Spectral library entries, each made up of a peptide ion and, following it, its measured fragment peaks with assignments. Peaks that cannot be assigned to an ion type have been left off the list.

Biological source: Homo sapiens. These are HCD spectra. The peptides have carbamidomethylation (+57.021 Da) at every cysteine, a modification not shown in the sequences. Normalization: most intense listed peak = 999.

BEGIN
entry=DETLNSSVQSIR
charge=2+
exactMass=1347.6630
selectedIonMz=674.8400
mass/charge   Abundance         Ion
    890.469         999          y8
    328.115         686       b3-18
    776.433         660          y7
    245.078         514          b2
    217.083         488          a2
    873.445         412       y8-17
    689.403         371          y6
    346.127         366          b3
    175.119         348          y1
   1003.554         201          y9
   1104.614         200         y10
    375.235         129          y3
    187.145         125 internal TL-28
    602.365         123          y5
    503.298         122          y4
    215.139         104 internal TL
END
How sure: almost certain